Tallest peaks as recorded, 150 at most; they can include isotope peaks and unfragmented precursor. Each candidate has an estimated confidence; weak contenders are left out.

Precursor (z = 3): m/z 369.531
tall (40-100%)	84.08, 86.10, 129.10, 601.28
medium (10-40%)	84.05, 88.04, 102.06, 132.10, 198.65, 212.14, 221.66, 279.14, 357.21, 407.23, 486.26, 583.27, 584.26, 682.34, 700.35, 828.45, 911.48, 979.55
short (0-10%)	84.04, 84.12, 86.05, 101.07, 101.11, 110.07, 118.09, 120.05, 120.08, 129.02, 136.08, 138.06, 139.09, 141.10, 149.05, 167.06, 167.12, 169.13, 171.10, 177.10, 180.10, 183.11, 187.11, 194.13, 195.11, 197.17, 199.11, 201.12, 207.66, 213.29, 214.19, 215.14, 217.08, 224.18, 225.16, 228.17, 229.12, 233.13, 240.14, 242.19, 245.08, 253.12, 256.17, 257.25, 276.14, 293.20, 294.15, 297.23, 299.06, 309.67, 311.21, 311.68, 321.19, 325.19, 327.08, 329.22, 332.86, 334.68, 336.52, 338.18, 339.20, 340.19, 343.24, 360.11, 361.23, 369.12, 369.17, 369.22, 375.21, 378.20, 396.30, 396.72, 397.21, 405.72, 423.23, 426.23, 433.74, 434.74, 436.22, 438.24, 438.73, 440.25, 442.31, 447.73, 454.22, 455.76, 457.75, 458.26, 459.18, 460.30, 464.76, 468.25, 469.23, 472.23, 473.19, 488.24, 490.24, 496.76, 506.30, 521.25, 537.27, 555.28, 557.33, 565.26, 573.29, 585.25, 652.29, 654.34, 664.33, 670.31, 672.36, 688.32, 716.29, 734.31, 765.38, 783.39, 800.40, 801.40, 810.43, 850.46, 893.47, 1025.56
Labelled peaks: {"132.10": "y1", "279.14": "y2", "407.23": "y3", "506.30": "y4", "242.19": "b2", "357.21": "b3", "486.26": "b4", "601.28": "b5", "700.35": "b6", "828.45": "b7", "488.24": "b8^2+", "215.14": "y2-CH4SO", "343.24": "y3-CH4SO", "557.33": "y5-CH4SO", "801.40": "y7-CH4SO", "224.18": "b2-H2O", "225.16": "b2-NH3", "339.20": "b3-H2O", "340.19": "b3-NH3", "468.25": "b4-H2O", "469.23": "b4-NH3", "583.27": "b5-H2O", "584.26": "b5-NH3", "682.34": "b6-H2O", "810.43": "b7-H2O", "405.72": "b7-H2O^2+", "911.48": "b8-CH4SO", "101.11": "a1", "214.19": "a2", "329.22": "a3", "458.26": "a4", "573.29": "a5", "672.36": "a6", "360.11": "DED internal", "375.21": "VKM(ox) internal", "459.18": "DEDV internal", "473.19": "LDED internal", "84.05": "imm. E-H2O", "84.08": "imm. K-NH3", "86.10": "imm. L/I", "88.04": "imm. D", "102.06": "imm. E"}
Peptide matches: {"KLDEDVKM(ox)I": "99%"}
Molecular formula: C47H83N11O17S; Monoisotopic mass: 1105.5689 Da; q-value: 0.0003; Protein match: Nuclear transcription factor Y subunit gamma (NFYC, Q13952); Location: 53-61; Measured neutral mass: 1105.571 Da

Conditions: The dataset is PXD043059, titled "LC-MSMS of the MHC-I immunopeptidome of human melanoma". The sample is from Homo sapiens. Note that the peptides were measured with no protease digestion. The mass spectrometer was orbitrap.